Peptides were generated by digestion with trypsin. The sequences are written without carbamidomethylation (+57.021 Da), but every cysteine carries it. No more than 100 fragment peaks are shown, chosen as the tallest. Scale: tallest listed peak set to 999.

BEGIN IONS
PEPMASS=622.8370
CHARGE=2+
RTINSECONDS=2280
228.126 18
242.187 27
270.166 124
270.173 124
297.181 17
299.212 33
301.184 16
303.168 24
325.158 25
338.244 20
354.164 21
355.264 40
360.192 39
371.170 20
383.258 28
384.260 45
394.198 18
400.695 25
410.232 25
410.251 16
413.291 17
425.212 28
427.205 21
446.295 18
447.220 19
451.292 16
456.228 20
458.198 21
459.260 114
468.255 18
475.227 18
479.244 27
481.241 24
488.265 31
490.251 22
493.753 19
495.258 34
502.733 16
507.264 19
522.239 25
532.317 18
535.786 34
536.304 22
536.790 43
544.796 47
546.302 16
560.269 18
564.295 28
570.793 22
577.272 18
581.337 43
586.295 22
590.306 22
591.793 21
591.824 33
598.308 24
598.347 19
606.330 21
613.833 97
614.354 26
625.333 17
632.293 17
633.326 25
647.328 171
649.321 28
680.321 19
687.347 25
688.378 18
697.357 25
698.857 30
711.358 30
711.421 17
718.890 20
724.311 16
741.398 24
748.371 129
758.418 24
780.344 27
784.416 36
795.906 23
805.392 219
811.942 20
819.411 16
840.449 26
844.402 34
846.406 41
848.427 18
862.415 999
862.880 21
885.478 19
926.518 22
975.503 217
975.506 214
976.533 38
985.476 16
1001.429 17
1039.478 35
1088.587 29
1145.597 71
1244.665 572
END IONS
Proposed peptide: VGILGGTGMVGQR, 99%
Calculated monoisotopic mass: 1243.6707 Da | Share of listed intensity explained: 58% | Backbone bonds with an ion: 10 of 12 | Observed mass: 1243.659 Da | Residues whose order the peaks leave open: G11-R13
Peak assignments: 360.192 is y3, 459.260 is y4, 590.306 is y5, 647.328 is y6, 748.371 is y7, 805.392 is y8, 862.415 is y9, 975.503 is y10, 488.265 is y10++, 1088.587 is y11, 544.796 is y11++, 1145.597 is y12, 383.258 is b4, 598.347 is b7, 885.478 is b10, 394.198 is y8-H2O++, 844.402 is y9-H2O, 479.244 is y10-H2O++, 535.786 is y11-H2O++, 564.295 is y12-H2O++, 242.187 is a3, 613.833 is precursor-H2O++, 1244.665 is precursor